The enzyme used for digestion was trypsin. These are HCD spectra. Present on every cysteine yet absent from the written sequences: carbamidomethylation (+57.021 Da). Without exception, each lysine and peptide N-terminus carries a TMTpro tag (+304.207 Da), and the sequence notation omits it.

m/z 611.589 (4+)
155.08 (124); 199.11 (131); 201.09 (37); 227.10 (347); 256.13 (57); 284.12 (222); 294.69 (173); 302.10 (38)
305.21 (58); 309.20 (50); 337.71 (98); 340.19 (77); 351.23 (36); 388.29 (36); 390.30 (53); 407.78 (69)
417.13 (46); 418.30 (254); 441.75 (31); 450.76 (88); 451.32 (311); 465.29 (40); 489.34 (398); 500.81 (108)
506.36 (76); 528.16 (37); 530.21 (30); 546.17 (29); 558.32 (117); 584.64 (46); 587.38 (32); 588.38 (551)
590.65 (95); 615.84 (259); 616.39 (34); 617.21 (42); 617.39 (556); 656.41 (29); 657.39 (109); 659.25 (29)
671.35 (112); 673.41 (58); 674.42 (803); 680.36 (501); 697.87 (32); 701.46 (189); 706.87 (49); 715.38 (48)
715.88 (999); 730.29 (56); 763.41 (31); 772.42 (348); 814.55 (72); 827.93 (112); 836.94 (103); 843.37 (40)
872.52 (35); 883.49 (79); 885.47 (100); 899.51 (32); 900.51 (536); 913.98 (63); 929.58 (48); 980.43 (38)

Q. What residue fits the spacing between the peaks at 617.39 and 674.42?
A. Between the peaks lies a gap of 57.03, matching glycine (G), for which the residue mass is 57.02.

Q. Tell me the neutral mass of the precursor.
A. 2442.327 Da. Working: subtract the proton mass 1.00728 from the m/z, then multiply by 4.

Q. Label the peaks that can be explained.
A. 155.08 -> internal GP, 199.11 -> internal PE-CO, 201.09 -> internal AE, 227.10 -> internal PE, 284.12 -> internal GPE, 294.69 -> y2 2+, 302.10 -> internal DDA, 305.21 -> cleaved tag, 340.19 -> internal PEL, 351.23 -> y3 2+, 390.30 -> a1, 407.78 -> y4 2+, 417.13 -> internal DDAD, 418.30 -> b1, 451.32 -> y1, 465.29 -> y5 2+, 489.34 -> b2, 500.81 -> y6 2+, 558.32 -> y7 2+, 588.38 -> y2, 590.65 -> y13 3+, 615.84 -> y8 2+, 617.39 -> b3, 656.41 -> b4-H2O, 657.39 -> b4-NH3, 671.35 -> y9-H2O 2+, 674.42 -> b4, 680.36 -> y9 2+, 701.46 -> y3, 706.87 -> y10-H2O 2+, 715.88 -> y10 2+, 763.41 -> y11-H2O 2+, 772.42 -> y11 2+, 814.55 -> y4, 827.93 -> y12-H2O 2+, 836.94 -> y12 2+, 872.52 -> a6, 883.49 -> b6-NH3, 885.47 -> y13 2+, 900.51 -> b6, 913.98 -> y14 2+, 929.58 -> y5

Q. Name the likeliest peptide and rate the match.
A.
1) LAQGPELAEDDADLLHK (very high, 99%)

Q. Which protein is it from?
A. Actin-binding protein WASF1 (Wasf1, Q8R5H6), residues 207 to 223.